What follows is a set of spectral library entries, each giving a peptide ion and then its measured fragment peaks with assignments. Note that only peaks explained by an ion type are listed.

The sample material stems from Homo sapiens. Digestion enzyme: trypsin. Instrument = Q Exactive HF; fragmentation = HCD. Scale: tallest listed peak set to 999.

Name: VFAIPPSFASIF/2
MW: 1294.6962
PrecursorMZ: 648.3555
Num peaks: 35
120.081 623 imm(F)
166.086 233 y_1+
173.129 111 internal SI-CO
185.093 31 internal PS
195.111 28 internal PP
201.123 72 internal SI
207.113 44 internal SF-CO
219.114 72 internal FA
219.149 491 a_2+
235.106 26 internal SF
247.144 999 b_2+
264.133 72 internal PPS-H2O
279.170 79 y_2+
282.145 149 internal PPS
288.133 55 internal SFA-H2O
306.144 24 internal SFA
314.149 45 internal PSF-H2O
318.181 997 b_3+
332.159 34 internal PSF
332.198 27 internal FAI
403.197 76 internal PSFA
403.269 114 a_4+
429.211 140 internal PPSF
431.265 62 b_4+
490.229 33 internal PSFAS
500.249 244 internal PPSFA
587.281 253 internal PPSFAS
603.309 22 internal PSFASI
694.391 40 b_7-H2O+
712.398 45 b_7+
768.390 29 y_7+
847.436 35 y_8-H2O+
859.470 52 b_8+
865.444 426 y_8+
1017.537 29 b_10+
Confidence: 99%

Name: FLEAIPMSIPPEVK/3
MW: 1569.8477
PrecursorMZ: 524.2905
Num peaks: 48
120.081 303 imm(F)
129.102 61 y_1-H2O+
130.086 25 y_1-NH3+
147.113 66 y_1+
157.133 19 internal AI-CO
173.092 20 internal EA-CO
173.129 79 internal SI-CO
183.149 20 internal IP-CO
185.129 23 internal AI
195.113 33 internal PP
201.086 81 internal EA
201.106 55 internal PM-CO
201.124 18 internal SI
211.144 23 internal IP
227.102 83 internal PE
228.170 18 y_2-H2O+
229.100 61 internal PM
233.165 236 a_2+
243.134 40 internal LE
246.181 119 y_2+
261.160 168 b_2+
285.168 156 y_5++
296.161 24 internal LEA-H2O
298.122 162 internal PMS-H2O
314.171 119 internal LEA
316.133 69 internal PMS
324.155 153 internal PPE
326.171 57 internal PEV
357.212 43 y_3-H2O+
390.202 108 b_3+
395.230 66 internal SIPP
423.224 119 internal PPEV
427.254 22 internal LEAI
433.244 40 a_4+
443.229 24 b_4-H2O+
461.239 291 b_4+
472.277 224 y_4+
490.269 23 y_9-H2O++
499.269 30 y_9++
546.328 87 a_5+
551.318 98 y_5-H2O+
569.329 999 y_5+
574.323 116 b_5+
671.373 36 b_6+
682.418 34 y_6+
769.445 118 y_7+
900.491 33 y_8+
997.538 27 y_9+
Confidence: 99%

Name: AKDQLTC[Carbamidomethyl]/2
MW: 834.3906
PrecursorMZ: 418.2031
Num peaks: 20
133.043 265 imm(C(cam))
179.049 999 y_1+
183.112 22 b_2-NH3+
200.140 102 b_2+
262.085 61 y_2-H2O+
280.096 308 y_2+
297.155 25 b_3-H2O+
315.166 59 b_3+
329.184 47 b_6++
357.176 94 internal DQL
375.176 23 y_3-H2O+
426.198 28 b_4-NH3+
443.226 40 b_4+
458.226 37 internal DQLT
485.277 21 internal KDQL
528.318 42 a_5+
539.286 31 b_5-NH3+
556.311 26 b_5+
618.260 30 y_5-H2O+
639.349 30 b_6-H2O+
Confidence: 98%

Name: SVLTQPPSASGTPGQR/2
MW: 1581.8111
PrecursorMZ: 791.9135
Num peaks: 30
159.113 177 a_2+
175.119 54 y_1+
187.108 332 b_2+
187.144 39 internal LT-CO
197.129 64 internal LT-H2O
215.139 127 internal LT
230.114 66 internal TQ
300.192 149 b_3+
325.187 69 internal LTQ-H2O
343.200 51 internal LTQ
353.182 21 internal PPSA
383.229 107 b_4-H2O+
401.239 70 b_4+
440.223 28 y_4-NH3+
457.253 104 y_4+
470.239 21 y_10-H2O++
479.239 56 y_10++
511.288 42 b_5-H2O+
527.768 404 y_11++
615.324 35 y_6+
702.354 84 y_7+
773.388 35 y_8+
860.424 58 y_9+
957.476 184 y_10+
1037.509 65 y_11-NH3+
1054.528 999 y_11+
1165.570 53 y_12-NH3+
1182.595 48 y_12+
1206.611 25 b_13-NH3+
1283.636 45 y_13+
Confidence: 99%